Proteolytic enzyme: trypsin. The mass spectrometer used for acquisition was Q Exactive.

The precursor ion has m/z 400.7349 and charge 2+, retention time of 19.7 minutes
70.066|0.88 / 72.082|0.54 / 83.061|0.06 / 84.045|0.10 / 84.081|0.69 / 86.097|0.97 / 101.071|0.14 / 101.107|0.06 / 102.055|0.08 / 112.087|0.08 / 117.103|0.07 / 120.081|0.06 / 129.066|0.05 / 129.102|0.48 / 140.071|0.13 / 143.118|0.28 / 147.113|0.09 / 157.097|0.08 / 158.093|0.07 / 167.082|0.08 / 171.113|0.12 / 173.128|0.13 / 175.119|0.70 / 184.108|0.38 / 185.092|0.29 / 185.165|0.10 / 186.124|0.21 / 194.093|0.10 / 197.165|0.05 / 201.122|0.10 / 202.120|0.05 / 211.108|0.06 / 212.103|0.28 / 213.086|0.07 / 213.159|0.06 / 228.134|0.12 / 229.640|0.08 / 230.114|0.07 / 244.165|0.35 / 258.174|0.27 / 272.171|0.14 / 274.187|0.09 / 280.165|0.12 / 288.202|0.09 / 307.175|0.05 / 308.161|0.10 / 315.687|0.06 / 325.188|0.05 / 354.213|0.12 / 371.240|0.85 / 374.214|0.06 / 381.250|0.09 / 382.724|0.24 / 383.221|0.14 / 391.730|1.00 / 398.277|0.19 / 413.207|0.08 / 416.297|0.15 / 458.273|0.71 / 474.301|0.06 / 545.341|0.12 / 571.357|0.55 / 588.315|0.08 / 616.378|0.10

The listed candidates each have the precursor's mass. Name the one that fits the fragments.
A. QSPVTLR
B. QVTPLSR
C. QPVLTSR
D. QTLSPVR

D, peptide QTLSPVR.

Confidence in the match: confident
Interpreted peaks: immonium P 70.066 | immonium V 72.082 | immonium Q-NH3 84.045 | immonium L/I 86.097 | a1 101.071 | immonium R-NH3 112.087 | internal SP-CO 157.097 | y1-NH3 158.093 | internal SP-H2O 167.082 | internal LS-CO 173.128 | y1 175.119 | internal SP 185.092 | internal LS 201.122 | a2 202.120 | b2-H2O 212.103 | b2-NH3 213.086 | y4++ 229.640 | b2 230.114 | y2 274.187 | b3-H2O 325.188 | y3-NH3 354.213 | y3 371.240 | prec-H2O++ 391.730 | b4-NH3 413.207 | y4 458.273 | y5 571.357
Probable co-eluting peptide: KLGVPSAEIRK [z=3] - y1 147.113 | b4 398.277 | y3 416.297 | y4 545.341 | y5 616.378